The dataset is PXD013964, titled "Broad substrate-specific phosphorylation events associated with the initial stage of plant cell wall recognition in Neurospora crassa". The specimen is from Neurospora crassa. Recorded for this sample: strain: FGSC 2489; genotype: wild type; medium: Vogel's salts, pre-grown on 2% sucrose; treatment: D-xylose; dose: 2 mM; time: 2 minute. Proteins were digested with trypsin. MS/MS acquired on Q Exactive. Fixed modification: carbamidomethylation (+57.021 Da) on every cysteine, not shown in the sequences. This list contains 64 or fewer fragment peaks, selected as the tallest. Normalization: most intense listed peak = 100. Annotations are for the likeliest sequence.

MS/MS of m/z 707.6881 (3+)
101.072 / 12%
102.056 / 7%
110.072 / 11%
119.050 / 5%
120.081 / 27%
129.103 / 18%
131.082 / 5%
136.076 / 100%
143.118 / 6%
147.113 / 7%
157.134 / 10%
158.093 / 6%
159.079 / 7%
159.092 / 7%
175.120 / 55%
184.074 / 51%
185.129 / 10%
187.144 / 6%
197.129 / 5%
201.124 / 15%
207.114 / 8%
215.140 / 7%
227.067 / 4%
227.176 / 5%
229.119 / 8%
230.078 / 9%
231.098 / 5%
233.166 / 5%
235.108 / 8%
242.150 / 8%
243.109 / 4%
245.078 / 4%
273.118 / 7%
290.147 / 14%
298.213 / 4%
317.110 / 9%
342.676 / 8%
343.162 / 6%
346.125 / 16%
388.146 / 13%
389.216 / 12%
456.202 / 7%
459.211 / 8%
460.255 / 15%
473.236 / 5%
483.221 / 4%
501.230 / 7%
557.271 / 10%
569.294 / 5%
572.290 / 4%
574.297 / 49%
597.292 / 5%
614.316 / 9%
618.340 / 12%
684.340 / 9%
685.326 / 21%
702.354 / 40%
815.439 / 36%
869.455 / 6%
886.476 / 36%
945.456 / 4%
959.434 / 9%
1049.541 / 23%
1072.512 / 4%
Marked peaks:
136.076	imm Y
175.120	y1
574.297	y5
702.354	y6
815.439	y7
886.476	y8
1049.541	y9
685.326	y6-NH3
346.125	TED internal
460.255	y4
201.124	DL-CO internal
290.147	y2
388.146	b4
389.216	y3
101.072	imm Q
157.134	AL-CO internal
557.271	y5-NH3
185.129	AL internal
959.434	b9
614.316	b6
317.110	SND internal
230.078	ND internal
684.340	y6-H2O
459.211	LTED internal
342.676	y6-H2O(2+)
242.150	LQ internal
207.114	YA-CO internal
235.108	YA internal
229.119	DL internal
102.056	imm E
159.079	b2
501.230	b5
215.140	LT internal
273.118	b3
158.093	y1-NH3
869.455	y8-NH3
187.144	LT-CO internal
343.162	NDL internal
131.082	a2
227.176	LL internal
231.098	TE internal
197.129	LT-H2O internal
597.292	b6-NH3
473.236	a5
245.078	ED internal
243.109	QN internal
1072.512	b10
483.221	b5-H2O
227.067	ED-H2O internal
Proposed peptide: ASNDLLTEDIYALQNAVDR - confident
Modifications: none | Elemental formula: C90H145N25O34 | Calculated mass: 2120.0386 Da | Precursor error: +1.8 ppm | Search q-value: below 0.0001 | Observed mass: 2120.042 Da